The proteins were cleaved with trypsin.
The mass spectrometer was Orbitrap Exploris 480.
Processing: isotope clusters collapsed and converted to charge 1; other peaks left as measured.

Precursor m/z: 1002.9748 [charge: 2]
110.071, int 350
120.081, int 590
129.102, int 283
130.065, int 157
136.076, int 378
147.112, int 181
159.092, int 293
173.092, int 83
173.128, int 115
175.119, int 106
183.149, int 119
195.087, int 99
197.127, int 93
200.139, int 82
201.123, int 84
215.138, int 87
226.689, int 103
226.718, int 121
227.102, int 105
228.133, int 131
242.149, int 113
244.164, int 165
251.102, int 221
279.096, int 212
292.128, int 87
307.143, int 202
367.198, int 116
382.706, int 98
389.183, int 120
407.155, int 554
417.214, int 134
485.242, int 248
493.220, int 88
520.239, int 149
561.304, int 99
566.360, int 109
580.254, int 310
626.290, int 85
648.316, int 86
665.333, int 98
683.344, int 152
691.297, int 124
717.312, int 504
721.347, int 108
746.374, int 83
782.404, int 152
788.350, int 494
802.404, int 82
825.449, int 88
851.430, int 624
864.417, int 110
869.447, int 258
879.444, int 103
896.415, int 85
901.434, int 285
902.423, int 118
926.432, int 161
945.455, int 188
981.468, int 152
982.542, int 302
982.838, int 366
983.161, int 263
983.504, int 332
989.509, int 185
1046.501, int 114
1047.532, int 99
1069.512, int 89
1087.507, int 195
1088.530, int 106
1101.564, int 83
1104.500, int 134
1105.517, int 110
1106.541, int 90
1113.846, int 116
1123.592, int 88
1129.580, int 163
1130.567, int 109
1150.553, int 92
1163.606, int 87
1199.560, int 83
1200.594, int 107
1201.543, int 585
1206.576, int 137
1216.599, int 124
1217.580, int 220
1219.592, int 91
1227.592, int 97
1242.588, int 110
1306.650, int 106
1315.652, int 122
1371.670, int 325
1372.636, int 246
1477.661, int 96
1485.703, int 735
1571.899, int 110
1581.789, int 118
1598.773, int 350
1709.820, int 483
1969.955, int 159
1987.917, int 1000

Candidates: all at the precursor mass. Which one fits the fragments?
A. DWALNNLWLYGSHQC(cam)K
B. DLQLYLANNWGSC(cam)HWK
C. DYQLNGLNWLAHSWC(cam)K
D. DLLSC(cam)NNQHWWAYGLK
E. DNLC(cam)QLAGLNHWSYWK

The peptide is DYQLNGLNWLAHSWC(cam)K (C).

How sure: high, 99%
Fragment assignments:
110.071 Imm-H
129.102 y1-H2O+
136.076 Imm-Y
147.112 y1+
159.092 Imm-W
200.139 internal LN-CO
228.133 internal LN
242.149 internal QL
251.102 a2+
279.096 b2+
292.128 internal YQ
307.143 y2+
407.155 b3+
493.220 y3+
520.239 b4+
580.254 y4+
691.297 b6+
717.312 y5+
788.350 y6+
901.434 y7+
945.455 y15++
1069.512 y8-H2O+
1087.507 y8+
1104.500 b9+
1201.543 y9+
1217.580 b10+
1371.670 y11+
1485.703 y12+
1598.773 y13+
1709.820 y14-NH3+